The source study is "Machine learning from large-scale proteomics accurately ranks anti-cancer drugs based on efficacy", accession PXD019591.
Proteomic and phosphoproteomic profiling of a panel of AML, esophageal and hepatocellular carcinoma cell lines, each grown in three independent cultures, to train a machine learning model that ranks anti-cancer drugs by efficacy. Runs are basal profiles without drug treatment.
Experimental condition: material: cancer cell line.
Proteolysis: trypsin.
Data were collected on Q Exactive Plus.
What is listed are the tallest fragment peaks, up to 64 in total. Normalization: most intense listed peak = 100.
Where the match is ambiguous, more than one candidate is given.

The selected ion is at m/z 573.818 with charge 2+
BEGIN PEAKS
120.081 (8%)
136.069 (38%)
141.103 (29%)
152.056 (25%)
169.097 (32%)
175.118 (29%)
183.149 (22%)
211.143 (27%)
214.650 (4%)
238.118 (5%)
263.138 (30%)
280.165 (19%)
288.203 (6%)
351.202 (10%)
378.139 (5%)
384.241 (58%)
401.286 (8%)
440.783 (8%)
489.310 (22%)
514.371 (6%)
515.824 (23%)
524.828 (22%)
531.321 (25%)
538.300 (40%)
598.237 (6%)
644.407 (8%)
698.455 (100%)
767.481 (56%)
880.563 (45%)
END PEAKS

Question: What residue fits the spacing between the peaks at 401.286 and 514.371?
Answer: The gap is 113.085, which matches leucine or isoleucine (L/I), residue mass 113.084.

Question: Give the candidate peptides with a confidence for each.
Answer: APLS[Phospho]PSLLIR
Confidence: 99%

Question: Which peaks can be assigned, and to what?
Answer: y1 175.118; y2 288.203; y3 401.286; y4 514.371; y6 698.455; y9^2 538.300; b2 169.097; y7-H3PO4 767.481; y7-H3PO4^2 384.241; y8-H3PO4 880.563; y8-H3PO4^2 440.783; y9-H3PO4^2 489.310; b4-H3PO4 351.202; a2 141.103; prec-H3PO4^2 524.828; internal PL-CO 183.149; internal PL 211.143; internal PLS[Phospho] 378.139

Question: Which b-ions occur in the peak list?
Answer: b2.

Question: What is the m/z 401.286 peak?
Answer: At m/z 401.286: y3, corresponding to the last 3 residues (LIR), charge 1+.